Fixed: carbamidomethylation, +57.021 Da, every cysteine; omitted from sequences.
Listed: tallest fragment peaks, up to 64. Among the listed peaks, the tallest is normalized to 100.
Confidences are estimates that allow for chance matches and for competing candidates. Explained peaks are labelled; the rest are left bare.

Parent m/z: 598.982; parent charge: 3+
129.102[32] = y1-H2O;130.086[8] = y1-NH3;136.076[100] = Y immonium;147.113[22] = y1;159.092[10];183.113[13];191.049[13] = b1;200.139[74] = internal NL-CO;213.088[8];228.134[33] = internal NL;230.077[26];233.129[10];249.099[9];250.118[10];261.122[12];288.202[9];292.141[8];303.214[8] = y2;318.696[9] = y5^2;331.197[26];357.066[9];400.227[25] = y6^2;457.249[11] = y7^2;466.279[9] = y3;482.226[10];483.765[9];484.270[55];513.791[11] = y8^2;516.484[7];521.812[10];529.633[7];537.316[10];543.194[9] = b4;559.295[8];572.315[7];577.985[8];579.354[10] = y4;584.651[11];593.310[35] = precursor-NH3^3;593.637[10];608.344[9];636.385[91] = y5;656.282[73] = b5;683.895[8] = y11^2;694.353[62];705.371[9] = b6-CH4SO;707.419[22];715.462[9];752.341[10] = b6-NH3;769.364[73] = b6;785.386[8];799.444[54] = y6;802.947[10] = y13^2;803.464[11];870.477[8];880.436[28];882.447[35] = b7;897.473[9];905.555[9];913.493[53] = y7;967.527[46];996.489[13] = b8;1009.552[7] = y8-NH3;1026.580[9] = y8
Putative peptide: [Carbamyl]-M[Oxidation]THNLLLNYGLYRK (0.99)
PTMs: carbamylation on the N-terminus and oxidation on M1 | Formula: C80H127N23O22S | Cleavages seen: 12 of 13 | Neutral mass: 1793.924 Da | Stretches of unproven order: T2-H3

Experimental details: The sample was sourced from Homo sapiens. Experimental condition: strain: U2OS; treatment: hydroxyurea; time: 2 h; extract: His10-SUMO-2 conjugate purification (denaturing). The proteins were cleaved with trypsin. How were the ions fragmented? By HCD.